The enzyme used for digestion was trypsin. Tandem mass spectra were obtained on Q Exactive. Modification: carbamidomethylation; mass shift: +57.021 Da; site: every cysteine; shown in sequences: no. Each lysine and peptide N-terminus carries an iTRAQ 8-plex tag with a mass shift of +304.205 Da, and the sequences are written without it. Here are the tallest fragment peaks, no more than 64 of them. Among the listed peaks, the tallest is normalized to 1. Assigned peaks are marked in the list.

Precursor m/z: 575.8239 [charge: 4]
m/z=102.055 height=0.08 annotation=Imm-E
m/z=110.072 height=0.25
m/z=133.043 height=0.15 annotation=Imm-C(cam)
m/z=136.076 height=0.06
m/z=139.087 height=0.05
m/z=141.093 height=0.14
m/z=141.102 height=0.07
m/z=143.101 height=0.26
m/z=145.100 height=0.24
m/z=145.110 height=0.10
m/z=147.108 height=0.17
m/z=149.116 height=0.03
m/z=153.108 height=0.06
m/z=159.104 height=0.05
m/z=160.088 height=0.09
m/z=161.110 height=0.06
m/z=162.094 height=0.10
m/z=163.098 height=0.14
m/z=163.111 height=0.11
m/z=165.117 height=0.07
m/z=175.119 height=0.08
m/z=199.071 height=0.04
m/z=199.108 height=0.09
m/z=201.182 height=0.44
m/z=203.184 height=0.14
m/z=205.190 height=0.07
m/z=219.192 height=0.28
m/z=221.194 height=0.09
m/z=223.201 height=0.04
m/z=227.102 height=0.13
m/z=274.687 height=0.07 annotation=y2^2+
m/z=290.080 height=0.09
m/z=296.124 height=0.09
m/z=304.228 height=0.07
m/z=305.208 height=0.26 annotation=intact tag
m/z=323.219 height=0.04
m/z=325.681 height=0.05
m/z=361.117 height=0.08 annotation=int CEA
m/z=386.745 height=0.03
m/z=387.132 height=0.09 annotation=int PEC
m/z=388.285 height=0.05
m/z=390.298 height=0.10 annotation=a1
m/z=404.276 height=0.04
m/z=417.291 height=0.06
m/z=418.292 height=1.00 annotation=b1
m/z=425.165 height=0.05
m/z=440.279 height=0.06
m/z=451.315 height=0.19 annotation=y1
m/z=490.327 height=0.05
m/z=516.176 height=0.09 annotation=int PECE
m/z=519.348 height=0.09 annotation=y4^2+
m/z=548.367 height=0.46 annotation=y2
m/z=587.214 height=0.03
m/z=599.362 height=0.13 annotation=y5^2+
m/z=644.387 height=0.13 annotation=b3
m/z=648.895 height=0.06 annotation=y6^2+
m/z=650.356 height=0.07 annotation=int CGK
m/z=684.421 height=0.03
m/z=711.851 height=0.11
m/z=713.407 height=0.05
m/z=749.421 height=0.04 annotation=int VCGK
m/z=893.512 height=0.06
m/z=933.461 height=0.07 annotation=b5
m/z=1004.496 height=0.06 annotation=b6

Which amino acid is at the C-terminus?
K (lysine).

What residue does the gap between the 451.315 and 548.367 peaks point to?
Taking the difference yields 97.052, in agreement with proline (P), residue mass 97.053.

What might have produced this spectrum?
LPECEAVCGKPK (0.99)

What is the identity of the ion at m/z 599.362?
The ion y5^2+ accounts for m/z 599.362: the last 5 residues (CGKPK), charge 2+.

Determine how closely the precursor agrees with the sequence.
The error is -5.7 ppm, given a calculated m/z of 575.8272.

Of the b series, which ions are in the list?
b1, b3, b5 and b6.